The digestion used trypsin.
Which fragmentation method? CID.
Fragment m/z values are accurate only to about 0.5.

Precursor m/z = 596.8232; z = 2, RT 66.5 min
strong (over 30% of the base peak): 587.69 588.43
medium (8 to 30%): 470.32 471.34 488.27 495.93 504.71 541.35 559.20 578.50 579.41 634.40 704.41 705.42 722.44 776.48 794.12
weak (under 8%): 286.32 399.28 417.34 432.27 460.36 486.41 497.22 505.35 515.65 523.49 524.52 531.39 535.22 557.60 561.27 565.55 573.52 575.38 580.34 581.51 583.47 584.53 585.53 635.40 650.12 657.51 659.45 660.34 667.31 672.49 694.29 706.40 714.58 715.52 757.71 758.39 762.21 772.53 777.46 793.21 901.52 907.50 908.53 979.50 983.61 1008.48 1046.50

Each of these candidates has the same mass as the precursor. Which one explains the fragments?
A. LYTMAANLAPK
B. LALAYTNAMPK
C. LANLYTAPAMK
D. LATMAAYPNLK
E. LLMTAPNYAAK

D = LATMAAYPNLK. Ion matches (b and y): 2 for A, 3 for B, 4 for C, 13 for D and 1 for E.

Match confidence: 99%
Matched peaks:
y4 471.34
y5 634.40
y6 705.42
y7 776.48
y8 907.50
y9 1008.48
y9^2 504.71
b3 286.32
b4 417.34
b5 488.27
b6 559.20
b7 722.44
b10 1046.50
y9-H2O^2 495.93
b4-H2O 399.28
b5-H2O 470.32
b6-H2O 541.35
b7-H2O 704.41
parent-H2O^2 587.69
y5 isotope 635.40
y6 isotope 706.40
y7 isotope 777.46